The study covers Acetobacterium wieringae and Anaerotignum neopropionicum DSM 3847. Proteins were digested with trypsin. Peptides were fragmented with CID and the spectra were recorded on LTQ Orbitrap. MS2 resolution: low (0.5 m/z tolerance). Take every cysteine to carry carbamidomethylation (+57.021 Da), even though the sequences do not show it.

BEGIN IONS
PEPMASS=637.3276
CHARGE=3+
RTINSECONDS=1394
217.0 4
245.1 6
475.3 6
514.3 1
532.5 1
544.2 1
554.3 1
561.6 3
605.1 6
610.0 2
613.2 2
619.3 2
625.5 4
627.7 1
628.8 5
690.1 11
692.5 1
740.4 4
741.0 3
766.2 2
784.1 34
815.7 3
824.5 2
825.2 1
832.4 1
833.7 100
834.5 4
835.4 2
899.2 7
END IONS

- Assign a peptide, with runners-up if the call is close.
  IMVSTVASGDTRPYVGEK
Chance of being right: 99%
Other possibilities: none

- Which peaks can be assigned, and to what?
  {"b2": 245.1, "y8^2+": 475.3, "y10^2+": 561.6, "y11^2+": 605.1, "y13^2+": 690.1, "y15^2+": 784.1, "y16-18^2+": 824.5, "y16^2+": 833.7, "y17^2+": 899.2}

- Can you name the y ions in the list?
  y8, y10, y11, y13, y15, y16 and y17.

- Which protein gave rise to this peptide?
  Tm-1-like ATP-binding domain-containing protein (ACWI_08340, A0A1F2PK02, Acetobacterium wieringae), residues 123 to 140.

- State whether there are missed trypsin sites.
  Count: 0.

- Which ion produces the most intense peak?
  The signal at m/z 833.7 corresponds to y16^2+, namely the last 16 residues (VSTVASGDTRPYVGEK), charge 2+.